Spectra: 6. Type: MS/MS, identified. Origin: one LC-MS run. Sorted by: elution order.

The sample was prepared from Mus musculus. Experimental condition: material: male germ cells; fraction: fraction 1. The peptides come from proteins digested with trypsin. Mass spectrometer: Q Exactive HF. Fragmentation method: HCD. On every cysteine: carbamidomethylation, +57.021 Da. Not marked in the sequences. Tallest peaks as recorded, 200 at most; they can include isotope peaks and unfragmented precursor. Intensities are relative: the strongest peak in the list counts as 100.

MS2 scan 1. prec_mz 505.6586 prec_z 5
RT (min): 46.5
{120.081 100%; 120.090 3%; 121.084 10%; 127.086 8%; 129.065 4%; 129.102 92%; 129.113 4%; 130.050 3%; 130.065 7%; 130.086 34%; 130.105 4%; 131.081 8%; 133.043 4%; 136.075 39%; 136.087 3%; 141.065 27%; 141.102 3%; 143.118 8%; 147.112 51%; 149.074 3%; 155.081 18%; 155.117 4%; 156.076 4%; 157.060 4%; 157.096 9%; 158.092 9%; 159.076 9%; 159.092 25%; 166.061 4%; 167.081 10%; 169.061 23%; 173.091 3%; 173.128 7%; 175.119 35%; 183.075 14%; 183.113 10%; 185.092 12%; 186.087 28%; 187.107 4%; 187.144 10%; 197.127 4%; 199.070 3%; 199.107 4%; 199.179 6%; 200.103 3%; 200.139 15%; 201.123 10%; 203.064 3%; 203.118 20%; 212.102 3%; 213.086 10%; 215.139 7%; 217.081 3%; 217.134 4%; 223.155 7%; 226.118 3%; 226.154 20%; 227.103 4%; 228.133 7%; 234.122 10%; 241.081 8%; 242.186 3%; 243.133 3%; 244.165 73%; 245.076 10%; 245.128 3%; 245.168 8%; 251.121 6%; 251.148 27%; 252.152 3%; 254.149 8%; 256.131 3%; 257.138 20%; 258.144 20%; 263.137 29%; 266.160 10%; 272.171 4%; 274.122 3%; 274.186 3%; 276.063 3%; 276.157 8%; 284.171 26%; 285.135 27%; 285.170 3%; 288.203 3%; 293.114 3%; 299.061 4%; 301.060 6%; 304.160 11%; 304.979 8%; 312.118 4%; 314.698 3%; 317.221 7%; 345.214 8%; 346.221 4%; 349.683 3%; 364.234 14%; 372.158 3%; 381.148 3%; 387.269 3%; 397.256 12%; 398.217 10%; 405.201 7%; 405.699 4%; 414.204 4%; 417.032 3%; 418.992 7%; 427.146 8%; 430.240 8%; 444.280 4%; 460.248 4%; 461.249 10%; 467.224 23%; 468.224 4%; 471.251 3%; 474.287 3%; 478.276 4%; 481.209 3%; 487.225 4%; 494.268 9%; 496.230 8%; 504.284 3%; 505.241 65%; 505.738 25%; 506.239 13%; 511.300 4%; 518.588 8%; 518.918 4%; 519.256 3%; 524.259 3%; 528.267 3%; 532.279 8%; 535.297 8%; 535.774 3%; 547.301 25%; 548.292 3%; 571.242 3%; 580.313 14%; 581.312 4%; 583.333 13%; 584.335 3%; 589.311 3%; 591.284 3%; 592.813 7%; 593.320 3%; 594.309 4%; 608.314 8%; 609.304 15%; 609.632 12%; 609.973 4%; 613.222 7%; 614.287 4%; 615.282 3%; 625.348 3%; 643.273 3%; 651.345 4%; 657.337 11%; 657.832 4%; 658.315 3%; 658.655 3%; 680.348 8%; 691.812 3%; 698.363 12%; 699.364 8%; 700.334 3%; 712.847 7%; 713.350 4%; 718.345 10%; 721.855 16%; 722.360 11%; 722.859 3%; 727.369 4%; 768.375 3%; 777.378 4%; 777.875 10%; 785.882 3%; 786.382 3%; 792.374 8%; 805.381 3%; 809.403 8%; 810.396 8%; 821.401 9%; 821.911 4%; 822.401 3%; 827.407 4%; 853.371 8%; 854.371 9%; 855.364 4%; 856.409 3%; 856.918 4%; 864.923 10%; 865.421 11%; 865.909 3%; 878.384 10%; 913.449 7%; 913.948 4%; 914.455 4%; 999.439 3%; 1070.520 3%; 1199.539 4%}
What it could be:
* ANLLHFPSAQEEDKERPDVTPK selected as M+3, very high
Calculated mass: 2520.2609 Da
Peaks accounted for:
120.08: imm(F)
121.08: imm(F) isotope
129.10: y1-H2O
129.11: imm(R)
130.09: y1-NH3
147.11: y1
158.09: a2
169.06: b2-NH3
186.09: b2
226.15: y2-H2O
244.17: y2
245.17: y2 isotope
266.16: b5-H2O 2+
345.21: y3
346.22: y3 isotope
364.23: int. LLH
398.22: y7-NH3 2+
444.28: y4
471.25: y8 2+
478.28: int. NLLH
511.30: int. LLHF
524.26: y13 3+
532.28: b5-NH3
535.30: y9 2+
592.81: y10 2+
609.30: y16 3+
657.34: y11 2+
658.32: y17 3+
712.85: y12-H2O 2+
713.35: y12-H2O 2+ isotope
721.86: y12 2+
722.36: y12 2+ isotope
722.86: y12 2+ 2nd isotope
777.38: y13-NH3 2+
777.88: y13-NH3 2+ isotope
785.88: y13 2+
786.38: y13 2+ isotope
821.40: y14 2+
856.41: y15-NH3 2+
856.92: y15-NH3 2+ isotope
864.92: y15 2+
865.42: y15 2+ isotope
913.45: y16 2+
913.95: y16 2+ isotope
914.46: y16 2+ 2nd isotope

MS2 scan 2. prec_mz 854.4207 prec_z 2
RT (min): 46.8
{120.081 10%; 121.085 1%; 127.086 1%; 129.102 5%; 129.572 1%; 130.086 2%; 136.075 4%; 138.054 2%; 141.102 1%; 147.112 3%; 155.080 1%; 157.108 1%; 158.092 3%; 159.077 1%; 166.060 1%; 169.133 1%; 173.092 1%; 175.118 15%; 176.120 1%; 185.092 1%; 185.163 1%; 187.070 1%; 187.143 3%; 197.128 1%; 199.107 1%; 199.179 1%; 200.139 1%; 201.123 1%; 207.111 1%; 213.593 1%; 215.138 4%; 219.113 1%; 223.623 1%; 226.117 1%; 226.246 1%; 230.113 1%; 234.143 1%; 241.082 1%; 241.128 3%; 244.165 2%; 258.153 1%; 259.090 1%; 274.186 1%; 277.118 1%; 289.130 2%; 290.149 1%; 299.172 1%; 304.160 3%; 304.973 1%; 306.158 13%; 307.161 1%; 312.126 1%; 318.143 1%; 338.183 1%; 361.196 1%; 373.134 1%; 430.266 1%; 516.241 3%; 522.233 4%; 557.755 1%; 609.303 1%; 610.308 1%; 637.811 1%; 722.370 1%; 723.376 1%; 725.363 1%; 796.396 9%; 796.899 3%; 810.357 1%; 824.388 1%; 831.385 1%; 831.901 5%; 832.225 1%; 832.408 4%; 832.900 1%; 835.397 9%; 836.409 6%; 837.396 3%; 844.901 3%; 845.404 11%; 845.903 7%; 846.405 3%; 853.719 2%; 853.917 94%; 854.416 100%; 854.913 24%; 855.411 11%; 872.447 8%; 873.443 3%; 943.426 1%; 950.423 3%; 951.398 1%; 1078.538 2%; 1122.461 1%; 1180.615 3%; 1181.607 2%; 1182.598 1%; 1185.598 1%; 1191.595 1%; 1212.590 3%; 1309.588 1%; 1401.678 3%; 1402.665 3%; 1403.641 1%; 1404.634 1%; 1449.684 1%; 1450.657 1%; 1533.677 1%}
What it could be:
* TREELKDALESEMR selected as M+1, very high
Calculated mass: 1705.8305 Da
Peaks accounted for:
157.11: y1-H2O
158.09: y1-NH3
159.08: int. DA-CO
175.12: y1
176.12: y1 isotope
187.07: int. DA
241.08: int. EE-H2O
241.13: b2-NH3
258.15: b2
259.09: int. EE
289.13: y2-NH3
306.16: y2
307.16: y2 isotope
516.24: b4
522.23: y4
835.40: y7
844.90: precursor-H2O 2+
845.40: precursor-NH3 2+
845.90: precursor-NH3 2+ isotope
846.41: precursor-NH3 2+ 2nd isotope
853.92: precursor 2+
854.42: precursor 2+ isotope
854.91: precursor 2+ 2nd isotope
855.41: precursor 2+ 3rd isotope
872.45: b7
873.44: b7 isotope
950.42: y8
1185.60: b10
1191.60: y10
1401.68: b12
1449.68: y12

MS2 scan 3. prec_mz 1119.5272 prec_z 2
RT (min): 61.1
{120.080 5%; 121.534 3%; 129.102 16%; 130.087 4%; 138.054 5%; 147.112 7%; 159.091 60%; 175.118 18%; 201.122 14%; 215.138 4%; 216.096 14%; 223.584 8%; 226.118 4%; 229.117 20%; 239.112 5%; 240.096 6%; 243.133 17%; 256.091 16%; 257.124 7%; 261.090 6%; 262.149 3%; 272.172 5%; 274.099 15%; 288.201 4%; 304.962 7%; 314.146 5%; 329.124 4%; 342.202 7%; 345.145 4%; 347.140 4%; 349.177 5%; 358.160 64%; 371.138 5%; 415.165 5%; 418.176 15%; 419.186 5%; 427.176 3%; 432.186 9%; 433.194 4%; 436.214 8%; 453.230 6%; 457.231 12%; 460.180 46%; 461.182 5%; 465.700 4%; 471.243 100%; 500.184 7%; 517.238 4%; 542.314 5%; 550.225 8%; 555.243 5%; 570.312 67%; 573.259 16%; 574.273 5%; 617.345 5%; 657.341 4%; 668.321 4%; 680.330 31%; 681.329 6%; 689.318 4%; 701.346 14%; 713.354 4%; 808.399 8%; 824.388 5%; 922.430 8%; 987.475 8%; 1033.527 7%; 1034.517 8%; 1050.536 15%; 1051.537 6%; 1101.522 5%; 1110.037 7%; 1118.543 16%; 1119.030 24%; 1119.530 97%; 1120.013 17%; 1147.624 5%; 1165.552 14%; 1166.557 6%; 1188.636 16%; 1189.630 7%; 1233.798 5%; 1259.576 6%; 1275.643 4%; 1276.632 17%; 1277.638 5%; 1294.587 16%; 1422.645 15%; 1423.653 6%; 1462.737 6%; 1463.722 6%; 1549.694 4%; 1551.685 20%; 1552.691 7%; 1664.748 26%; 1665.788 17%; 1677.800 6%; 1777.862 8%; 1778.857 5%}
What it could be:
* DSAWILEQEDKNQPFSSSR selected as M+1, very high
Calculated mass: 2236.0396 Da
Peaks accounted for:
120.08: imm(F)
159.09: imm(W)
175.12: y1
256.09: b3-H2O
262.15: y2
274.10: b3
349.18: y3
419.19: y4-NH3
432.19: a4
436.21: y4
460.18: b4
461.18: b4 isotope
555.24: b5-H2O
573.26: b5
574.27: y10-H2O 2+
680.33: y6
681.33: y6 isotope
808.40: y7
824.39: y14-NH3 2+
922.43: y8
1050.54: y9
1051.54: y9 isotope
1110.04: precursor-H2O 2+
1165.55: y10
1166.56: y10 isotope
1294.59: y11
1422.65: y12
1423.65: y12 isotope
1551.69: y13
1552.69: y13 isotope
1664.75: y14
1777.86: y15
1778.86: y15 isotope

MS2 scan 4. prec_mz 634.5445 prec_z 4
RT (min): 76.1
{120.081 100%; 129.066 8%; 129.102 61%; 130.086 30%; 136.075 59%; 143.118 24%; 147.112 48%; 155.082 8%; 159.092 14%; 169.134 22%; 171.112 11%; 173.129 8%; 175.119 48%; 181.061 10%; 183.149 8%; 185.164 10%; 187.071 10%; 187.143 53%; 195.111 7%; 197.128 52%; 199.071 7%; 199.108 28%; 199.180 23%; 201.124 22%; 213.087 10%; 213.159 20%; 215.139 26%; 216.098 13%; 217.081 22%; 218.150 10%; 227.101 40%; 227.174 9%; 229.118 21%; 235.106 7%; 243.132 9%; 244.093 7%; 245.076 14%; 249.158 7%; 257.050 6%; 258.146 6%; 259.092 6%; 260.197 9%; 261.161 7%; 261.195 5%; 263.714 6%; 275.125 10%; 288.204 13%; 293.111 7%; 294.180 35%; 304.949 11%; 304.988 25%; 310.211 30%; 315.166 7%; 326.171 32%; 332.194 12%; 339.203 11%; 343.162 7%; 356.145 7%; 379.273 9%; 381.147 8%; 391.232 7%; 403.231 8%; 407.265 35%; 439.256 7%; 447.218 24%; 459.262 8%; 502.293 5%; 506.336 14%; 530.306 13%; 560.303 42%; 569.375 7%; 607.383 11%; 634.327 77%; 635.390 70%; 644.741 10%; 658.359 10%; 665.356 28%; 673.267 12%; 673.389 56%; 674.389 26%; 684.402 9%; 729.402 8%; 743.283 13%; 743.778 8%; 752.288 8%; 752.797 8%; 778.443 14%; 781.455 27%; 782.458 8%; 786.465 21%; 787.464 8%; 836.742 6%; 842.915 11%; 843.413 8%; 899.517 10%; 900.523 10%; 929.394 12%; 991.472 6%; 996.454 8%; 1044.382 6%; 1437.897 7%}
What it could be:
* HHYESFQDDEGASMLILLDNAK selected as M+2, very high
Calculated mass: 2532.1591 Da
Peaks accounted for:
120.08: imm(F)
129.10: y1-H2O
130.09: y1-NH3
136.08: imm(Y)
147.11: y1
201.12: y2-NH3
216.10: int. GAS
218.15: y2
275.13: b2
315.17: y3-NH3
332.19: y3
343.16: int. LDN
447.22: y4
560.30: y5
644.74: b10 2+
673.27: b11 2+
673.39: y6
674.39: y6 isotope
743.28: b13-H2O 2+
743.78: b13-H2O 2+ isotope
752.29: b13 2+
786.47: y7
787.46: y7 isotope
929.39: b7

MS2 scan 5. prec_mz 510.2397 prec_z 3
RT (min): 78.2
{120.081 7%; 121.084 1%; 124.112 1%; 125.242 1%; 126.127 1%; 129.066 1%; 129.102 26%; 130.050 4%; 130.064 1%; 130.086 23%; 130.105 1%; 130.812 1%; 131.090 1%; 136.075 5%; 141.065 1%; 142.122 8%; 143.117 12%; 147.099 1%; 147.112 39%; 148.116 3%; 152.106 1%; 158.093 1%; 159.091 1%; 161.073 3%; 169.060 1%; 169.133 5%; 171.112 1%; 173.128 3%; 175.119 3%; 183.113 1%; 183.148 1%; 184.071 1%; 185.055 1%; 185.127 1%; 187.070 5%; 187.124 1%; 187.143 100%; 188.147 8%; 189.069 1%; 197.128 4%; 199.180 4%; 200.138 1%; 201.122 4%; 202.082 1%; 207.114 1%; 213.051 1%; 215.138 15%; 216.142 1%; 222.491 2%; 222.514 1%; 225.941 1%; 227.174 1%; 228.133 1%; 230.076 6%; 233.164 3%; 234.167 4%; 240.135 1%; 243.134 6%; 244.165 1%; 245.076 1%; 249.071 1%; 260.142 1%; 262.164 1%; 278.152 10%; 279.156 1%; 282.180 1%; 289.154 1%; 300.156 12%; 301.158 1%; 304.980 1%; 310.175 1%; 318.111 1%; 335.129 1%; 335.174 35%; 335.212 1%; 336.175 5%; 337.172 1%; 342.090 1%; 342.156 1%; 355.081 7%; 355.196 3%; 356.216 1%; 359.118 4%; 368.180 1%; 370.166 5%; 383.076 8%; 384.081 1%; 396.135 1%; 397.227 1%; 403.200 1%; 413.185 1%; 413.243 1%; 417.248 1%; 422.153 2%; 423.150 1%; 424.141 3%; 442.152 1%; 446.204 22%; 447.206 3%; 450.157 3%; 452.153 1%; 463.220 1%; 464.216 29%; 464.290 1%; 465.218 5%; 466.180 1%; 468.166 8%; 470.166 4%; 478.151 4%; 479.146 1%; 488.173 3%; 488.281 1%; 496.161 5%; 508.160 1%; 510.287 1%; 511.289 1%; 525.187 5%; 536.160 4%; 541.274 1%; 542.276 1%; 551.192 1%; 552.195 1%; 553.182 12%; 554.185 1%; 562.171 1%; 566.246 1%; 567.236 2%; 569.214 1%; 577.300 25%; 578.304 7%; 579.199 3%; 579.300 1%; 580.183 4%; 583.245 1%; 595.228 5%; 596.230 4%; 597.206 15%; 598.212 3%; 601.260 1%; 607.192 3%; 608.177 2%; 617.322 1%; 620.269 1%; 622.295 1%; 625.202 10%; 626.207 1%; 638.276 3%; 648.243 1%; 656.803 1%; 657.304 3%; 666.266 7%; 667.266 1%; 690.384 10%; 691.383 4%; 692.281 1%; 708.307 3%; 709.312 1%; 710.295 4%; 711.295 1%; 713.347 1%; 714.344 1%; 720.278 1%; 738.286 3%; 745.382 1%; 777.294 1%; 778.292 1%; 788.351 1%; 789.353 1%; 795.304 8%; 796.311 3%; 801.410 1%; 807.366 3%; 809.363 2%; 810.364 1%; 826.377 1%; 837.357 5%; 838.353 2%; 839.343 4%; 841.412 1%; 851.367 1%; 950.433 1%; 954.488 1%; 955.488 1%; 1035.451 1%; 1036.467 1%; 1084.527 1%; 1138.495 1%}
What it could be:
* TLNDELEIIEGMK with an aluminium ion in place of three protons (+23.958 Da); the site is not settled, high
Peaks accounted for:
129.10: y1-H2O
130.09: y1-NH3
131.09: y1-NH3 isotope
147.11: y1
148.12: y1 isotope
161.07: int. GM-CO
169.06: int. EG-H2O
187.07: int. EG
187.14: a2
188.15: a2 isotope
189.07: int. GM
197.13: b2-H2O
199.18: int. II-CO
200.14: int. LN-CO
215.14: b2
216.14: b2 isotope
227.17: int. II
228.13: int. LN
243.13: int. EL
260.14: y2-H2O
278.15: y2
279.16: y2 isotope
289.15: y5 2+
300.16: int. IEG
301.16: int. IEG isotope
318.11: int. EGM
335.17: y3
336.18: y3 isotope
356.22: int. LEI
383.08: int. ND[Cation:Al]E
384.08: int. ND[Cation:Al]E isotope
446.20: y4-H2O
447.21: y4-H2O isotope
450.16: b4-H2O
464.22: y4
465.22: y4 isotope
468.17: b4
496.16: int. LND[Cation:Al]E
569.21: a5
577.30: y5
578.30: y5 isotope
579.20: b5-H2O
580.18: b5-NH3
597.21: b5
598.21: b5 isotope
690.38: y6
691.38: y6 isotope
692.28: b6-H2O
710.30: b6
711.30: b6 isotope
801.41: y7-H2O

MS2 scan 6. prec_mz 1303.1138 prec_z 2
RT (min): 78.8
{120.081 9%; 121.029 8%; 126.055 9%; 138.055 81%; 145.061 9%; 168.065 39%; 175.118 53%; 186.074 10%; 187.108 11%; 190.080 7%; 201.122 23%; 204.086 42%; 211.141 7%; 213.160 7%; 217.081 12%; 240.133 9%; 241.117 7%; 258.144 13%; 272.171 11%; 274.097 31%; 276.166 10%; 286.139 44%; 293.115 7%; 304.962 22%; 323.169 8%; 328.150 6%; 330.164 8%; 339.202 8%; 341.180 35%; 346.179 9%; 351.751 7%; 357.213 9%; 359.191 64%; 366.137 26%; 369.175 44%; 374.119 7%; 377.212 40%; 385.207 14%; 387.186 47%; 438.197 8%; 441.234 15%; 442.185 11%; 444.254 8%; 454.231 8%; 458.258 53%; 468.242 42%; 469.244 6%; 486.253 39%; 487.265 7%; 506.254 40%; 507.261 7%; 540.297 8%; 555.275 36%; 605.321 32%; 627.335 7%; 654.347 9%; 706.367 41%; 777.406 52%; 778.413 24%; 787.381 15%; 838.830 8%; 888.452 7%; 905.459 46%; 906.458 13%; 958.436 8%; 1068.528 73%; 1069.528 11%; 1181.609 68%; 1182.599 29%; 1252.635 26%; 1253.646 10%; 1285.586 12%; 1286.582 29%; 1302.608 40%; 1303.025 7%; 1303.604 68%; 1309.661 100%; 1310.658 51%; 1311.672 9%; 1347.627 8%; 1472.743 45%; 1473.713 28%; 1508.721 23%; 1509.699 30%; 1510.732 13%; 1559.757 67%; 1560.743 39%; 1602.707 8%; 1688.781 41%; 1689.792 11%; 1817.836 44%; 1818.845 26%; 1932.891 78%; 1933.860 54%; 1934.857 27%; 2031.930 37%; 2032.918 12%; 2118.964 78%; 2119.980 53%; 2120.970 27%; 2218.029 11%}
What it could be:
* TN[Deamidated]GLVSVDEESYGALYQATVETTR selected as M+1, high
Calculated mass: 2603.2239 Da
Peaks accounted for:
175.12: y1
187.11: int. VS
201.12: int. TV
213.16: int. LV
217.08: b2
274.10: b3
276.17: y2
286.14: int. N[Deamidated]GL
330.16: int. TVE
357.21: int. GLVS
359.19: a4
369.18: b4-H2O
374.12: int. DEE
377.21: y3
385.21: int. N[Deamidated]GLV
387.19: b4
458.26: a5
468.24: b5-H2O
469.24: b5-H2O isotope
486.25: b5
506.25: y4
507.26: y4 isotope
555.28: b6-H2O
605.32: y5
654.35: b7-H2O
706.37: y6
777.41: y7
778.41: y7 isotope
787.38: b8
888.45: y8-NH3
905.46: y8
906.46: y8 isotope
958.44: y17-NH3 2+
1068.53: y9
1069.53: y9 isotope
1181.61: y10
1252.64: y11
1253.65: y11 isotope
1302.61: precursor 2+
1309.66: y12
1310.66: y12 isotope
1311.67: y12 2nd isotope
1472.74: y13
1559.76: y14
1688.78: y15
1689.79: y15 isotope
1817.84: y16
1818.85: y16 isotope
1932.89: y17
2031.93: y18
2032.92: y18 isotope
2118.96: y19
2119.98: y19 isotope
2120.97: y19 2nd isotope
2218.03: y20